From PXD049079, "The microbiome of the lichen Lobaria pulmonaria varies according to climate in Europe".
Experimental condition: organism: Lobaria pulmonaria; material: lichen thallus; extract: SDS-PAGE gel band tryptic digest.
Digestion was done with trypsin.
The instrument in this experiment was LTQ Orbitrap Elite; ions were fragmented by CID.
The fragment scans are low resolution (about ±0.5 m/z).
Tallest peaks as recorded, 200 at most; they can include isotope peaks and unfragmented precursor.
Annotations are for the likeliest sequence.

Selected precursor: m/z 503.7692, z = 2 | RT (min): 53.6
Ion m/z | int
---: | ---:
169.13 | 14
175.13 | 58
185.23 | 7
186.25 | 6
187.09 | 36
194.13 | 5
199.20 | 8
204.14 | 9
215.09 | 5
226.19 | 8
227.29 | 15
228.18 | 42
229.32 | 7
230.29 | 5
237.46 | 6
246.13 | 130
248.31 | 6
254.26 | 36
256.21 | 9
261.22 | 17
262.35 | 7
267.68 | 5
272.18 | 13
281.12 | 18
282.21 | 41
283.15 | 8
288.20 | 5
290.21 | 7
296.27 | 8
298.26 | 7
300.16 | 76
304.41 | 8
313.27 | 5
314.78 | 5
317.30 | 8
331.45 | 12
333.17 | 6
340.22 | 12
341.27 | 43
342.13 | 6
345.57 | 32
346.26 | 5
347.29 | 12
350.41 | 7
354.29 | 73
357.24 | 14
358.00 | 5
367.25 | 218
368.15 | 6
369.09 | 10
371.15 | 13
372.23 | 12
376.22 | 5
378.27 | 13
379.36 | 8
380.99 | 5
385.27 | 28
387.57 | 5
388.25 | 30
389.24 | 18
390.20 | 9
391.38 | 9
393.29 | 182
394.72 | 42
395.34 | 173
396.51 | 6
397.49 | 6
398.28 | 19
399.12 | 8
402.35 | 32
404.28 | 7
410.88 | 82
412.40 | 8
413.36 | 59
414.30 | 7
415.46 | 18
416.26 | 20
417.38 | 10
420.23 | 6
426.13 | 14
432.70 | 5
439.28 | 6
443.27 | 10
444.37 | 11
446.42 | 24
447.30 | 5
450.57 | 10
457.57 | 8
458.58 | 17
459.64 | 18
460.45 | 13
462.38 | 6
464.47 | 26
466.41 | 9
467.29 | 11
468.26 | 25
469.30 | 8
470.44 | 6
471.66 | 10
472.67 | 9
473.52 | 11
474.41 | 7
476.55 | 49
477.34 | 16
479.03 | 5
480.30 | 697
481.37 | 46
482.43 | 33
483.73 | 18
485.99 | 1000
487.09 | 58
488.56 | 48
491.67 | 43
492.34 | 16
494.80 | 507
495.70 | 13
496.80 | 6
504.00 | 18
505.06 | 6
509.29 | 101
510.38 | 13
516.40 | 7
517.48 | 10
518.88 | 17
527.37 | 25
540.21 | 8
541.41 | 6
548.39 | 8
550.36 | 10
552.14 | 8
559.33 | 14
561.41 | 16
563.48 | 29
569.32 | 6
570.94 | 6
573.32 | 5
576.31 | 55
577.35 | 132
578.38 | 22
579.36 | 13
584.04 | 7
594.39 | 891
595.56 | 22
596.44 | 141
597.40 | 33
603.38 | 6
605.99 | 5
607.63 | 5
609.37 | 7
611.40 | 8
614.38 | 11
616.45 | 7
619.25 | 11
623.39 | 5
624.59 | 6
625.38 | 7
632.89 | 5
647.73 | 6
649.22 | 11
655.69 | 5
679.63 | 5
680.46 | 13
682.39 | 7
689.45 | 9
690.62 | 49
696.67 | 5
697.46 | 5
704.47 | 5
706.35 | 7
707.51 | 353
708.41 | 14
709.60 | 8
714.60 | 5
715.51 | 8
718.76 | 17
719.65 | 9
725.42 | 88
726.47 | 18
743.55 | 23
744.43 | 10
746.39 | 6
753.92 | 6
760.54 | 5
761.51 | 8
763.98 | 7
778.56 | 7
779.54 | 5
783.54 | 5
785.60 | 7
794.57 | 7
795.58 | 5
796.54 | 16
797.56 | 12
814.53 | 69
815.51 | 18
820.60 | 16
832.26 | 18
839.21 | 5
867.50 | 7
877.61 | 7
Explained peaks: 175.13 y1; 187.09 b2; 228.18 y2-H2O; 246.13 y2; 282.21 b3-H2O; 300.16 b3; 354.29 y6++; 385.27 a4; 393.29 y3; 395.34 b4-H2O; 396.51 b4-H2O 13C; 410.88 y7++; 413.36 b4; 414.30 b4 13C; 480.30 y4; 481.37 y4 13C; 494.80 p-H2O++; 509.29 b5-H2O; 510.38 b5-H2O 13C; 527.37 b5; 576.31 y5-H2O; 577.35 y5-NH3; 578.38 y5-NH3 13C; 594.39 y5; 595.56 y5 13C; 596.44 b6-H2O; 707.51 y6; 708.41 y6 13C; 743.55 b7-H2O; 744.43 b7-H2O 13C; 814.53 b8-H2O; 815.51 b8-H2O 13C
Leading candidate: EGLLNSFAR (prob. 0.99)
Chemical formula: C44H71N13O14 | Calculated monoisotopic mass: 1005.5243 Da | Error: -0.5 ppm | Bond coverage: 7 of 8 | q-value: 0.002 | Neutral mass: 1005.524 Da